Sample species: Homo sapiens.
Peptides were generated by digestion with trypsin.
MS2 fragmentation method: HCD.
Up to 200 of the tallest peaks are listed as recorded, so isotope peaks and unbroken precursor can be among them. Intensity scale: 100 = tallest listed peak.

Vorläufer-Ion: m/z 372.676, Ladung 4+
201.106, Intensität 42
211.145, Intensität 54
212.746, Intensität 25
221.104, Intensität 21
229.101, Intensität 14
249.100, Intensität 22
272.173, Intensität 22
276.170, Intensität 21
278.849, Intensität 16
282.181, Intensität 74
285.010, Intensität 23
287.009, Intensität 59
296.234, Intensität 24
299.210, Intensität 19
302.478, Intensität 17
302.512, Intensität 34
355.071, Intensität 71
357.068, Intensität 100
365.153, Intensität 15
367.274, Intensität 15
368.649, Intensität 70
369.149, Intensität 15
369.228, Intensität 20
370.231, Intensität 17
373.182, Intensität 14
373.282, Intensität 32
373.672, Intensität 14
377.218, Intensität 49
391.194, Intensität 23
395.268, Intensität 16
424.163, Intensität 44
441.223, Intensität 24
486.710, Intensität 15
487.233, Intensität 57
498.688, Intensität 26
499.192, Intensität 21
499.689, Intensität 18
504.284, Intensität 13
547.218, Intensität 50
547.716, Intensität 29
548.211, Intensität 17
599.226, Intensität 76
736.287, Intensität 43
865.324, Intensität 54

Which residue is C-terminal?
Arginine, R.

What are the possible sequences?
APLIPMEHC[Cysteinyl]TTR
Match confidence: probable, 90%
Close rivals: none close

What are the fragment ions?
201.106 PM-CO internal
211.145 PL internal
229.101 PM internal
276.170 y(2)+
282.181 b(3)+
365.153 y(8)+++
367.274 a(4)+
368.649 y(5)++
369.149 y(5)++ 13C
377.218 y(3)+
395.268 b(4)+
424.163 y(6)-H2O++
498.688 y(7)++
499.192 y(7)++ 13C
499.689 y(7)++ 13C2
547.218 y(8)++
547.716 y(8)++ 13C
599.226 y(4)+
736.287 y(5)+
865.324 y(6)+